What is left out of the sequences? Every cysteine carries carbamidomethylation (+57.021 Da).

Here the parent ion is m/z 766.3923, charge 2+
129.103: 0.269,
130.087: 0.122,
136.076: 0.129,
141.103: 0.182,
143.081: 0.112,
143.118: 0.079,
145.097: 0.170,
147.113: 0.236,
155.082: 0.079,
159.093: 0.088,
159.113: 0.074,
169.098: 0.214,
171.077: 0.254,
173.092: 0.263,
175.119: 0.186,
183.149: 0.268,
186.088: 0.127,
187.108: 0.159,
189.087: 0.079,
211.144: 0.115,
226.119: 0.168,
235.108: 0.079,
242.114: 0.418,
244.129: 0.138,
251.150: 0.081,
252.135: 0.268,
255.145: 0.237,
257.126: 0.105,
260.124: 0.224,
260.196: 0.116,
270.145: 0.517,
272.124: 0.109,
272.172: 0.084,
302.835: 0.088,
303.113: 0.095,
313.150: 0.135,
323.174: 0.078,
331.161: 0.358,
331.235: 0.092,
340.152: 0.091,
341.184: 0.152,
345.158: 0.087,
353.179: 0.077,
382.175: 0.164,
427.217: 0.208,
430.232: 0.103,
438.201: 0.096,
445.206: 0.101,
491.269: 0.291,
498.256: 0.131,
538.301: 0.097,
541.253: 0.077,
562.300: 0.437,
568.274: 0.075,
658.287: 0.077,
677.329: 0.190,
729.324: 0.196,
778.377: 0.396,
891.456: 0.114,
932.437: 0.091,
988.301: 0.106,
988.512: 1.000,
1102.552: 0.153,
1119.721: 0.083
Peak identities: 147.113 is y1 +K, 260.196 is y2 +L, 331.235 is y3 +A, 491.269 is y4 +C, 562.300 is y5 +A, 677.329 is y6 +D, 778.377 is y7 +T, 891.456 is y8 +I, 988.512 is y9 +P, 1102.552 is y10 +N, 187.108 is b2 +VS, 430.232 is b5 +TAA, 129.103 is y1-H2O, 130.087 is y1-NH3, 169.098 is b2-H2O, 270.145 is b3-H2O, 341.184 is b4-H2O, 159.113 is a2, 226.119 is int. TAA-H2O, 242.114 is int. STA-H2O, 244.129 is int. TAA, 257.126 is int. AAN, 260.124 is int. STA, 303.113 is int. ACA, 331.161 is int. STAA, 345.158 is int. CAL, 427.217 is int. PITD, 498.256 is int. PITDA, 658.287 is int. PITDAC
Call: VSTAANPITDACALK, probability 0.99
PTMs: only the fixed ones; Formula: C64H110N18O23S; Calculated mass: 1530.7712 Da; Precursor error: -0.7 ppm; Bonds covered: 11 of 14; Protein: Probable alcohol dehydrogenase (PMI0657, B4ESZ6); Protein positions: 204-218; Protein's organism: Proteus mirabilis; Observed mass: 1530.770 Da; Cleavage: one end was not made by the enzyme; Order not shown by the fragments: V1-S2, T3-A5

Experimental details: Organisms in this study: Candida albicans and Proteus mirabilis HI4320. Experimental condition: strain: HI4320; medium: KBM cell culture medium; treatment: none (unconditioned medium); time: 5 h. The proteins were cleaved with trypsin. Tandem mass spectra were obtained on Q Exactive HF.